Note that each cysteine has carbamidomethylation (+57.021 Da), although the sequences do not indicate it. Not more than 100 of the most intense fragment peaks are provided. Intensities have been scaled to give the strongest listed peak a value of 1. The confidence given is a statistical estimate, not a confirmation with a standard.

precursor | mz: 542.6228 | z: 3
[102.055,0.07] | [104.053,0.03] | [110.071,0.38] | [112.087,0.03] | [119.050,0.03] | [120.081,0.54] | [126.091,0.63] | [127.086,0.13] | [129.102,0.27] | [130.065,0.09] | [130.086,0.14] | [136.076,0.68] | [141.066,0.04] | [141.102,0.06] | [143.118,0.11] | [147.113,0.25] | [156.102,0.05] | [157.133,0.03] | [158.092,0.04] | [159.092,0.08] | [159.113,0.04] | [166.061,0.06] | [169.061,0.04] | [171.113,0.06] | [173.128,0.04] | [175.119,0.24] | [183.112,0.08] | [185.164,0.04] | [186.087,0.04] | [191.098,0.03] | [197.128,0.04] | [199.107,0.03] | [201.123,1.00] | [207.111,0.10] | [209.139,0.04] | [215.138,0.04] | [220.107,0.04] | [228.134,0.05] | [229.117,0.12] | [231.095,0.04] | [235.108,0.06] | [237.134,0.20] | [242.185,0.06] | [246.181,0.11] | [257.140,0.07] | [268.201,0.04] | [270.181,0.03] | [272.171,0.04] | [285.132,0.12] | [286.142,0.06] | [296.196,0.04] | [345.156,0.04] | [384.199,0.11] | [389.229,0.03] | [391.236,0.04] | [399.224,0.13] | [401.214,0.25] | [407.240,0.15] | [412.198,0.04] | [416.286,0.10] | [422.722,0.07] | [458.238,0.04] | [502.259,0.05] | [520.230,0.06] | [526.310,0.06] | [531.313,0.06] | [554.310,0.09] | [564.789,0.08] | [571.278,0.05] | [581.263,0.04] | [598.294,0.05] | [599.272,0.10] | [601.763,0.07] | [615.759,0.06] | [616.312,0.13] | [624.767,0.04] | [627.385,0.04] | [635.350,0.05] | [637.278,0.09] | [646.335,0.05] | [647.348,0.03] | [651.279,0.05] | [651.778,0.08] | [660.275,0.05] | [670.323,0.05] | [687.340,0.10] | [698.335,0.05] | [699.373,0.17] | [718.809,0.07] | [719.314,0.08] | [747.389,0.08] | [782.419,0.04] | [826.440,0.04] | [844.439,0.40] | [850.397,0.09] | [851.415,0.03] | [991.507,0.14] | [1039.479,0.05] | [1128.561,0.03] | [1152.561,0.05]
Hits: {"DLK(+42.01)VHFPTDDGLVK": "99%"}
Formula: C74H116N18O23; Theoretical neutral mass: 1624.8461 Da; Precursor error: +0.3 ppm; Matched intensity: 50%; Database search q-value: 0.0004; Taxon: Streptomyces coelicolor; Residues the ladder does not order: D1-L2, G11-L12
What each peak is:
imm. H	110.071
imm. F	120.081
imm. K(ac)-NH3	126.091
y1-H2O	129.102
y1-NH3	130.086
imm. K(ac)	143.118
y1	147.113
a2	201.123
b2	229.117
y2	246.181
internal GLV	270.181
internal DGL	286.142
b3	399.224
internal K(+42.01)VH	407.240
y4	416.286
y8^2	422.722
y5	531.313
internal K(+42.01)VHF	554.310
y10^2	564.789
b5	635.350
y6	646.335
y12^2	699.373
y7	747.389
b6	782.419
y8	844.439
y9	991.507
y10	1128.561

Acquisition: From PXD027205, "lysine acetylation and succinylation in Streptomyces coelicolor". Organism: Streptomyces coelicolor. Conditions of this sample: strain: M145; material: mycelium cells; medium: TSB with 50 mM glucose; time: log phase, 2 days. The protease here was trypsin. Fragment spectra were generated by HCD and measured on Q Exactive HF-X.